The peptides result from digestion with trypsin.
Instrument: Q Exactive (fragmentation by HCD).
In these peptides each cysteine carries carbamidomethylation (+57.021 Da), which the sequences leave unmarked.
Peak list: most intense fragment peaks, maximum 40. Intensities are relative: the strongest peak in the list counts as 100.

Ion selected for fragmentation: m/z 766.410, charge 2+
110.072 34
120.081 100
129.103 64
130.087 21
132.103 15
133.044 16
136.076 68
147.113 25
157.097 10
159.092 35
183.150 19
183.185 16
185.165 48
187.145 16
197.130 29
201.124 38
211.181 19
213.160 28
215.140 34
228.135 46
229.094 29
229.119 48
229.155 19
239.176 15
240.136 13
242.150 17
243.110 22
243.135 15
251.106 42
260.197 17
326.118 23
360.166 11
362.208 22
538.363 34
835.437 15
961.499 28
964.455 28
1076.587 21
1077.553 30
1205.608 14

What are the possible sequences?
* VLNQLEELLADM(ox)K (99%)

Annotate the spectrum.
| m/z | ion |
|---|---|
| 129.103 | y1-H2O |
| 185.165 | a2 |
| 1077.553 | y9 |
| 213.160 | b2 |
| 147.113 | y1 |
| 130.087 | y1-NH3 |
| 1205.608 | y10 |

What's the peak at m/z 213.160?
What appears at m/z 213.160 is b2, namely the first 2 residues (VL), charge 1+.

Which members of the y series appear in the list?
y1, y9 and y10.

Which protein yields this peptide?
CHD C-terminal 2 domain-containing protein (NEMVEDRAFT_v1g25276, A7S9J5), residues 147 to 159.